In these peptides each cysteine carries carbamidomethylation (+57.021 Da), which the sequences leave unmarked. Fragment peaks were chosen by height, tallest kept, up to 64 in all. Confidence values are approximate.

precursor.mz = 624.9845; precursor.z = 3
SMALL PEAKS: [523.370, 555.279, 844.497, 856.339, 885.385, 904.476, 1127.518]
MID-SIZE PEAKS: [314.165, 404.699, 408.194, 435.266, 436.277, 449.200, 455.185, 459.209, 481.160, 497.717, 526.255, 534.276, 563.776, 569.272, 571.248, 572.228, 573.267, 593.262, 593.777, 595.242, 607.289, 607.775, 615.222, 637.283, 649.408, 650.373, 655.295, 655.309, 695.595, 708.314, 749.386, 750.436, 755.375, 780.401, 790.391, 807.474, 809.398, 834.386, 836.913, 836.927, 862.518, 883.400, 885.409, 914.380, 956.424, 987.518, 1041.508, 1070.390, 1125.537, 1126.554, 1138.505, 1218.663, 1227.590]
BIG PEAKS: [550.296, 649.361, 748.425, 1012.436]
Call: TVTDHTPMEIVVDIFR
Conf.: 99%
Modified residues: none
Elemental formula: C83H133N21O26S
Explained intensity: 41%
Protein match: H(+)/Cl(-) exchange transporter 3 (CLCN3, P51790)
Residues: 761-776
Protein's organism: Homo sapiens
Measured neutral mass: 1871.932 Da
Annotation:
y3: 435.266
y4: 550.296
y5: 649.361
y6: 748.425
y10: 1218.663
y14^2+: 836.927
b6: 655.309
b8: 883.400
b9: 1012.436
b10: 1125.537
y7-17: 844.497
b6-18: 637.283
b9-18^2+: 497.717
internal TDHT: 455.185

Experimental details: The biological material was derived from Homo sapiens. Conditions of this sample: material: esophagogastric junction tissue. Enzyme: trypsin. Spectrometer: autoflex.